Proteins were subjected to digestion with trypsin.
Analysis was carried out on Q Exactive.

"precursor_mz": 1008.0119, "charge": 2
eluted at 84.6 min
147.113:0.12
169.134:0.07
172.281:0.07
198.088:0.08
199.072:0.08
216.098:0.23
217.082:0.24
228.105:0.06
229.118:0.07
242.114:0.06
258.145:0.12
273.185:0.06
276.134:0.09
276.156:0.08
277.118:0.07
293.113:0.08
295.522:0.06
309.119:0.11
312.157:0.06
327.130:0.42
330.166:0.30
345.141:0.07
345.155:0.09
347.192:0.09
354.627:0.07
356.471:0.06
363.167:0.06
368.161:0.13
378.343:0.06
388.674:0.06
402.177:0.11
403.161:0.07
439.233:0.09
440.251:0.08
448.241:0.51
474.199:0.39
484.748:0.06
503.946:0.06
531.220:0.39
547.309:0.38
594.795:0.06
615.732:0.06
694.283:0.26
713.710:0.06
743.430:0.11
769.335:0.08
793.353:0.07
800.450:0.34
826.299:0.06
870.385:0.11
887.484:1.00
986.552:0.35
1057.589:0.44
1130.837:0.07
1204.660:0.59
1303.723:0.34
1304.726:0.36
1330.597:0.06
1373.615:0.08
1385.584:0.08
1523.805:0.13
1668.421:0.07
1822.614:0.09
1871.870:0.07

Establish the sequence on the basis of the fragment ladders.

Since the precursor at m/z 1008.0119 has charge 2+, its neutral mass is 2014.009 Da.

In the y series, reading runs from the C-terminus and begins at water plus a proton (19.018):
y1 147.113: +128.095 = K
y2 276.156: +129.043 = E
y3 347.192: +71.036 = A
y4 448.241: +101.049 = T
y5 547.309: +99.068 = V
y7 743.430: +196.121 = a gap that fits P + V (order open)
y8 800.450: +57.020 = G
y9 887.484: +87.034 = S
y10 986.552: +99.068 = V
y11 1057.589: +71.037 = A
y12 1204.660: +147.071 = F
y13 1303.723: +99.063 = V
y15 1523.805: +220.082 = a gap that fits G + Y (order open)
Remainder from the last y ion to MH+: 491.21 = an unresolved gap

From the N-terminus, the b series, with one proton (1.007) as its origin:
b2 217.082: +216.075 = a gap that fits D + T, or E + S (order open)
b3 345.141: +128.059 = Q

The complement of y 1523.805 lies 147.08 from b 345.141: F

The steps fix (216.075 Da)QF(220.082 Da)VFAVSG(196.121 Da)VTAEK, where a mass stands for residues that they leave open.

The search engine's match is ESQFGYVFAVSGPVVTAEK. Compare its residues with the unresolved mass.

216.075 Da is ES, whose residues add up to 216.075.
220.082 Da is GY, whose residues add up to 220.085.
196.121 Da is PV, whose residues add up to 196.121.
Whole peptide: calculated 2014.005 Da, measured 2014.009.

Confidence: 99%
What each peak is: 147.113 -> y1, 198.088 -> SQ-H2O internal, 199.072 -> b2-H2O, 216.098 -> SQ internal, 217.082 -> b2, 242.114 -> SGP internal, 258.145 -> y2-H2O, 276.134 -> QF internal, 276.156 -> y2, 327.130 -> b3-H2O, 330.166 -> y3-NH3, 345.141 -> b3, 345.155 -> SQF-H2O internal, 347.192 -> y3, 363.167 -> SQF internal, 368.161 -> FGY internal, 448.241 -> y4, 474.199 -> b4-H2O, 531.220 -> b5-H2O, 547.309 -> y5, 694.283 -> b6-H2O, 743.430 -> y7, 793.353 -> b7-H2O, 800.450 -> y8, 887.484 -> y9, 986.552 -> y10, 1057.589 -> y11, 1204.660 -> y12, 1303.723 -> y13, 1304.726 -> y13 M+1, 1523.805 -> y15